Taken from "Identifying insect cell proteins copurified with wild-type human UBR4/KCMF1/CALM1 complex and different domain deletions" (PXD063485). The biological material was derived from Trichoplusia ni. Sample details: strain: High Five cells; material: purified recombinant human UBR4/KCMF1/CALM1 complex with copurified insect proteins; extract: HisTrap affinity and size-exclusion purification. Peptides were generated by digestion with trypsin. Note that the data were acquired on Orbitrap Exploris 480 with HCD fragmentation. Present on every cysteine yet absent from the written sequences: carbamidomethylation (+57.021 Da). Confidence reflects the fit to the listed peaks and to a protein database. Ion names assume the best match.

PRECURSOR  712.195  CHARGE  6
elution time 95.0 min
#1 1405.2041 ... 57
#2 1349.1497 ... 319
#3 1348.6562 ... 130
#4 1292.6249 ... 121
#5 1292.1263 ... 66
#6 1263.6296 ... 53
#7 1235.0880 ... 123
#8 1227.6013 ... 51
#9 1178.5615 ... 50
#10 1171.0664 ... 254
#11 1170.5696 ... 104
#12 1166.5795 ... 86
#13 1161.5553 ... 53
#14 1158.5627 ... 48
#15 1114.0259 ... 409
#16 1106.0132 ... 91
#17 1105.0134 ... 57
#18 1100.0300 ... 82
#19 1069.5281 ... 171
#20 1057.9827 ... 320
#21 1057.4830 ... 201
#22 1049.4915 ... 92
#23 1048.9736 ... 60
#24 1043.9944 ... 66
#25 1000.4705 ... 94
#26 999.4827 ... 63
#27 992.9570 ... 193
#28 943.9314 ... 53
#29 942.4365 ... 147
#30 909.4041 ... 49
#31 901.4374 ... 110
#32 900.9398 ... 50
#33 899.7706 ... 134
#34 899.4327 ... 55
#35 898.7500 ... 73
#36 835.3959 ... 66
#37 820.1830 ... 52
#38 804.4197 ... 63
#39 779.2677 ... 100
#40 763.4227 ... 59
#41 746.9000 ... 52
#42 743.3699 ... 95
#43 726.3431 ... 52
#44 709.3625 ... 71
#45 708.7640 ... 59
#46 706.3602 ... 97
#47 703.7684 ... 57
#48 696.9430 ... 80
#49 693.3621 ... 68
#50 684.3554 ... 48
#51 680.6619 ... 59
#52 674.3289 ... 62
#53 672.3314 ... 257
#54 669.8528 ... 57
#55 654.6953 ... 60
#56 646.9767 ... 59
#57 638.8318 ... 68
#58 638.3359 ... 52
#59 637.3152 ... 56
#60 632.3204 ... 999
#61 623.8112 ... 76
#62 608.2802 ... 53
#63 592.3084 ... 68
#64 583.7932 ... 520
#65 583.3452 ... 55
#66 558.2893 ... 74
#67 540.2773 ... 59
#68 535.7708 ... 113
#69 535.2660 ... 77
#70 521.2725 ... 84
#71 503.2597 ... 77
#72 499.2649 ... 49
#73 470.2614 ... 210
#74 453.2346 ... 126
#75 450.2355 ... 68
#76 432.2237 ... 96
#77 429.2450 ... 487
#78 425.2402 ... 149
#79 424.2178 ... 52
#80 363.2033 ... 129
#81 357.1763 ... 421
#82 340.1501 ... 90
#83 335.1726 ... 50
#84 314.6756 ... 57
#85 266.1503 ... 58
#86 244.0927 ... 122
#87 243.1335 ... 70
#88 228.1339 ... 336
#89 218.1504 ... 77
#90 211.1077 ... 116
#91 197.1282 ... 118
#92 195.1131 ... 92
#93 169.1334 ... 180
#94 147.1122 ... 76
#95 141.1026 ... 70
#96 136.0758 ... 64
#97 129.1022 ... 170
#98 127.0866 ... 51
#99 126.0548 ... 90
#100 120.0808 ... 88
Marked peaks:
| m/z | ion |
|---|---|
| 632.3204 | y13++ |
| 583.7932 | y12++ |
| 429.2450 | y4 |
| 357.1763 | b3 |
| 228.1339 | b2 |
| 1349.1497 | b23++ M+1 |
| 672.3314 | y6 |
| 470.2614 | b4 |
| 169.1334 | int PV-CO |
| 1069.5281 | y11 |
| 129.1022 | y1-H2O |
| 899.7706 | b23+++ M+1 |
| 1348.6562 | b23++ |
| 363.2033 | int PPPA |
| 453.2346 | b4-NH3 |
| 1235.0880 | b21++ |
| 244.0927 | int NE |
| 197.1282 | int PV |
| 211.1077 | b2-NH3 |
| 901.4374 | y9 |
| 743.3699 | y7 |
| 195.1131 | int PP |
| 340.1501 | b3-NH3 |
| 120.0808 | imm F |
| 1166.5795 | y12 |
| 521.2725 | int PPPASA |
| 535.2660 | y11++ |
| 218.1504 | y2 |
| 147.1122 | y1 |
| 623.8112 | y13-NH3++ |
| 558.2893 | y5 |
| 709.3625 | parent-NH3^6 |
| 243.1335 | int EL |
| 450.2355 | int PPPAS |
| 540.2773 | y5-H2O |
| 266.1503 | int PPA |
| 1405.2041 | b24++ |
| 583.3452 | b5 |
| 899.4327 | b23+++ |
| 1263.6296 | y13 |
| 424.2178 | int PPASA |
| 726.3431 | y7-NH3 |
| 499.2649 | int NRDL |
Sequences that fit: {"LNELLETSNFQNRDLSDVHQDLNIPVPPPASAANEPNAK": "strong, 90%"}
Modified residues: none
Elemental formula: C184H291N53O64
Taxon: Trichoplusia ni